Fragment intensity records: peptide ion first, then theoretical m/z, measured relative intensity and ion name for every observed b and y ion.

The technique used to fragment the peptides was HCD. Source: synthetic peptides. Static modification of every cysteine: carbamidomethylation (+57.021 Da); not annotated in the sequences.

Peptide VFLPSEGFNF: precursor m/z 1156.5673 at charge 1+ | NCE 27
1) 247.144: 9 <b2>
2) 280.129: 4 <y2>
3) 360.228: 5 <b3>
4) 457.281: 1 <b4>
5) 613.262: 4 <y5>
6) 673.356: 4 <b6>
7) 700.294: 2 <y6>
8) 730.377: 3 <b7>
9) 797.346: 100 <y7>
10) 877.445: 5 <b8>
11) 910.430: 19 <y8>
12) 991.488: 3 <b9>

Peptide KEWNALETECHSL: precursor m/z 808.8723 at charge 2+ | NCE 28
1) 110.071: 67 <H immonium>
2) 219.134: 10 <y2>
3) 258.145: 20 <b2>
4) 356.193: 61 <y3>
5) 444.224: 32 <b3>
6) 516.224: 47 <y4>
7) 551.264: 4 <b9^2>
8) 558.267: 10 <b4>
9) 629.304: 26 <b5>
10) 631.280: 2 <b10^2>
11) 645.266: 21 <y5>
12) 680.304: 7 <y11^2>
13) 699.809: 80 <b11^2>
14) 742.388: 31 <b6>
15) 743.325: 100 <b12^2>
16) 746.314: 54 <y6>
17) 871.431: 32 <b7>
18) 875.356: 60 <y7>
19) 972.479: 10 <b8>
20) 988.440: 51 <y8>
21) 1059.478: 41 <y9>
22) 1101.521: 23 <b9>
23) 1173.521: 33 <y10>
24) 1261.552: 31 <b10>
25) 1359.600: 32 <y11>
26) 1398.611: 2 <b11>
27) 1488.642: 8 <y12>

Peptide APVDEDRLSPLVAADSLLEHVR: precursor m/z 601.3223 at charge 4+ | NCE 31
1) 169.097: 42 <b2>
2) 175.119: 21 <y1>
3) 206.127: 8 <y3^2>
4) 268.166: 9 <b3>
5) 274.187: 14 <y2>
6) 327.190: 18 <y5^2>
7) 383.193: 5 <b4>
8) 383.732: 7 <y6^2>
9) 411.246: 37 <y3>
10) 427.248: 19 <y7^2>
11) 473.937: 7 <y13^3>
12) 484.762: 13 <y8^2>
13) 492.243: 12 <b9^2>
14) 520.280: 18 <y9^2>
15) 540.289: 75 <y4>
16) 540.770: 7 <b10^2>
17) 555.799: 33 <y10^2>
18) 592.676: 2 <y16^3>
19) 597.312: 34 <b11^2>
20) 605.333: 16 <y11^2>
21) 631.018: 5 <y17^3>
22) 646.846: 40 <b12^2>
23) 653.373: 100 <y5>
24) 661.875: 5 <y12^2>
25) 674.032: 10 <y18^3>
26) 682.364: 19 <b13^2>
27) 710.401: 9 <y13^2>
28) 712.375: 32 <y19^3>
29) 717.883: 3 <b14^2>
30) 745.397: 33 <y20^3>
31) 766.457: 24 <y6>
32) 775.396: 14 <b15^2>
33) 777.748: 8 <y21^3>
34) 818.912: 5 <b16^2>
35) 853.489: 29 <y7>
36) 896.447: 3 <b8>
37) 968.516: 41 <y8>
38) 983.479: 13 <b9>
39) 1039.553: 32 <y9>
40) 1110.590: 28 <y10>
41) 1209.659: 7 <y11>
42) 1292.684: 5 <b12>

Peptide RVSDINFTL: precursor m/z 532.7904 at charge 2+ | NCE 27
1) 132.102: 15 <y1>
2) 233.150: 42 <y2>
3) 286.164: 2 <b5^2>
4) 343.185: 8 <b6^2>
5) 380.218: 3 <y3>
6) 416.719: 13 <b7^2>
7) 458.236: 24 <b4>
8) 467.243: 22 <b8^2>
9) 571.320: 20 <b5>
10) 685.363: 100 <b6>
11) 832.431: 82 <b7>
12) 933.479: 20 <b8>

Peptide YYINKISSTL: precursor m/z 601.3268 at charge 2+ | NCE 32
1) 132.102: 33 <y1>
2) 233.150: 42 <y2>
3) 320.182: 5 <y3>
4) 327.134: 100 <b2>
5) 440.218: 6 <b3>
6) 520.298: 9 <y5>
7) 554.261: 9 <b4>
8) 648.393: 33 <y6>
9) 682.356: 6 <b5>
10) 762.436: 75 <y7>
11) 795.440: 17 <b6>
12) 875.520: 100 <y8>
13) 882.472: 9 <b7>
14) 969.504: 5 <b8>
15) 1038.583: 21 <y9>
16) 1070.552: 5 <b9>